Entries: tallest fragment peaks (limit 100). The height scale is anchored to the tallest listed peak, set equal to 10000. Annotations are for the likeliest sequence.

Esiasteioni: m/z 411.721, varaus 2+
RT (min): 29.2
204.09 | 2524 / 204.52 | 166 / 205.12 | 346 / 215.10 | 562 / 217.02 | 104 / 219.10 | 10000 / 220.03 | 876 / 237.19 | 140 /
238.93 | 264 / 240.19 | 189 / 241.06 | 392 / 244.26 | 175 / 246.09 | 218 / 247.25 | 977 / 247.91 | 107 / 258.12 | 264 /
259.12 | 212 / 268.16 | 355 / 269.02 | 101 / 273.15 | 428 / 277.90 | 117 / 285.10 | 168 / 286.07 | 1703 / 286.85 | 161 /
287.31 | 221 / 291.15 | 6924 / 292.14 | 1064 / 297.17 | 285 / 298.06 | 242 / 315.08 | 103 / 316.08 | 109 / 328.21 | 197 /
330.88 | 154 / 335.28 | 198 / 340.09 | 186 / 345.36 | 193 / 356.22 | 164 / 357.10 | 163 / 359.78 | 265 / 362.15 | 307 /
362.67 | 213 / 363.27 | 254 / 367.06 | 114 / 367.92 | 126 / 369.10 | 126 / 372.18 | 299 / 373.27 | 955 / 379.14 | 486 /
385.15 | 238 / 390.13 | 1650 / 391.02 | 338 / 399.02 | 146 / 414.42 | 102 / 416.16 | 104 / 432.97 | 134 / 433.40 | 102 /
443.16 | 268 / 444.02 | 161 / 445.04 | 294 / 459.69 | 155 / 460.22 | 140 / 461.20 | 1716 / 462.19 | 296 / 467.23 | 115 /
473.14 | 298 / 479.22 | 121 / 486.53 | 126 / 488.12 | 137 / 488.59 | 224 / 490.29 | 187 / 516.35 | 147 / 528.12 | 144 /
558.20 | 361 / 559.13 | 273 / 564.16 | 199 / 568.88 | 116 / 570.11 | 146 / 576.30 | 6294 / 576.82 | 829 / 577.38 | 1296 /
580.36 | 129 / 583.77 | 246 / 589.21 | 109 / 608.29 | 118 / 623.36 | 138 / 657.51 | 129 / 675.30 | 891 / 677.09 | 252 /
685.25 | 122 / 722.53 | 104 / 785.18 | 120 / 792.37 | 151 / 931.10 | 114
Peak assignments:
y(2): 204.09
y(3): 291.15
y(4): 390.13
y(5): 461.20
y(6): 576.30
y(7): 675.30
b(2): 247.25
b(3): 362.15
y(3)-H2O: 273.15
y(4)-H2O: 372.18
y(4)-NH3: 373.27
y(5)-H2O: 443.16
y(6)-H2O: 558.20
a(2): 219.10
y(4) iso1: 391.02
y(5) iso1: 462.19
Best match: FVDAVSGK (99%)
Chemical formula: C37H59N9O12

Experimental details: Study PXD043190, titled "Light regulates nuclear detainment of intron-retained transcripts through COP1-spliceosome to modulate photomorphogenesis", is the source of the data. The sample was sourced from Arabidopsis thaliana. The peptides come from proteins digested with trypsin. Instrument = Orbitrap Fusion; fragmentation = HCD. The fragment scans are low resolution (about ±0.5 m/z).